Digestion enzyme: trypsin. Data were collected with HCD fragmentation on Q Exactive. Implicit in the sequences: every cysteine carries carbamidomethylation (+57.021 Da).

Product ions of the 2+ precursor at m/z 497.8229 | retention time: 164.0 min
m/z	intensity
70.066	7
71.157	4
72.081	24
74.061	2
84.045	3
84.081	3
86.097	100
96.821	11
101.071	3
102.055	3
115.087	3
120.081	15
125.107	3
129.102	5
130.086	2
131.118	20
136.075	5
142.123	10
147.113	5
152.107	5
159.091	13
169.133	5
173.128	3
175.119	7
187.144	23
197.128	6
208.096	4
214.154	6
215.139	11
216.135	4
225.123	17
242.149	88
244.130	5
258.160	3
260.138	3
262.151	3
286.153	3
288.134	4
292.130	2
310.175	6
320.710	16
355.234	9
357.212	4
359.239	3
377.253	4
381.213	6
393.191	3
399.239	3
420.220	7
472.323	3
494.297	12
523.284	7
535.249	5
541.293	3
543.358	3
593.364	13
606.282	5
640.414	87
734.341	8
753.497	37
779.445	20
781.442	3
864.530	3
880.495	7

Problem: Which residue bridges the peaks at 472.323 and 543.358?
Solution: Gap of 71.035 observed, consistent with residue mass 71.037 for alanine (A).

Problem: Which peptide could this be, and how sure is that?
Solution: LQLPAIAIR 99%

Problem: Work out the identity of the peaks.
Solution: 70.066 immonium P, 84.045 immonium Q-NH3, 86.097 immonium L/I, 101.071 immonium Q, 175.119 y1, 214.154 a2, 225.123 b2-NH3, 242.149 b2, 320.710 y6 2+, 355.234 b3, 359.239 y3, 377.253 y7 2+, 472.323 y4, 543.358 y5, 640.414 y6, 753.497 y7, 864.530 y8-NH3

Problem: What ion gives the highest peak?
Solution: The annotation at m/z 86.097 is immonium L/I, which stands for the immonium ion of leucine or isoleucine.

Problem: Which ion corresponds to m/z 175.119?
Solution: The ion y1 gives the peak at m/z 175.119; it corresponds to the last residue (R), charge 1+.